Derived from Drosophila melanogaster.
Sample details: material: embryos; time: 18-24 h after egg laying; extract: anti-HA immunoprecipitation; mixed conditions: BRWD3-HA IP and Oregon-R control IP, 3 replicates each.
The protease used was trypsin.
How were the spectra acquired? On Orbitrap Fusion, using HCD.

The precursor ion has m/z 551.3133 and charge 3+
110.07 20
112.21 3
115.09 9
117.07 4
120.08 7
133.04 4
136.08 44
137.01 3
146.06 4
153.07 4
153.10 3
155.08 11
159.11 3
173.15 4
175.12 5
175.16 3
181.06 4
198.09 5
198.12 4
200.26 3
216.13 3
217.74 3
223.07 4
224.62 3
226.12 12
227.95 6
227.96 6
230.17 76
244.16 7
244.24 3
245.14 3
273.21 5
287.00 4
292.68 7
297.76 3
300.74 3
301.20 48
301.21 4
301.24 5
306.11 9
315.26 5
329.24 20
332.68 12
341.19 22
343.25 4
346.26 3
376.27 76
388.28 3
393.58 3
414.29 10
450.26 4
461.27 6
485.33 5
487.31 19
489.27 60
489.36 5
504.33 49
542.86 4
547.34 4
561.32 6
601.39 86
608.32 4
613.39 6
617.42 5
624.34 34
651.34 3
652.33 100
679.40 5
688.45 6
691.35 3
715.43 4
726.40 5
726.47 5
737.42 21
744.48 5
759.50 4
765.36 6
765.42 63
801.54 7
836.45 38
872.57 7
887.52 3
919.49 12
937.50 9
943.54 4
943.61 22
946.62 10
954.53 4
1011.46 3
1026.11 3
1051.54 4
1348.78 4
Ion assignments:
| m/z | ion |
|---|---|
| 133.04 | imm C(cam) |
| 136.08 | imm Y |
| 198.12 | internal PQ-CO |
| 226.12 | internal PQ |
| 230.17 | tag ion |
| 244.16 | y2-NH3++ |
| 292.68 | y3-NH3++ |
| 301.20 | y3++ |
| 301.24 | a1+ |
| 329.24 | b1+ |
| 376.27 | y1+ |
| 461.27 | a2+ |
| 487.31 | y2-NH3+ |
| 489.27 | b2+ |
| 504.33 | y2+ |
| 601.39 | y3+ |
| 624.34 | a3+ |
| 652.33 | b3+ |
| 715.43 | y4+ |
| 737.42 | a4+ |
| 765.42 | b4+ |
| 836.45 | b5+ |
| 887.52 | y6+ |
| 919.49 | b6-H2O+ |
| 937.50 | b6+ |
| 1051.54 | b7+ |
Peptide call: [TMT6plex]-VC[Carbamidomethyl]YLATNPQK[TMT6plex], 99%
Chemical formula: C68[13C]8H124N16[15N]2O20S
Precursor error: +0.7 ppm
Matched intensity: 69%
Bond coverage: 9 of 9
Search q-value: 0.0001
Source protein: Actin-related protein 1 (Arp1, P45889)
Residues: 221-230
Taxon: Drosophila melanogaster
Residues whose order the peaks leave open: none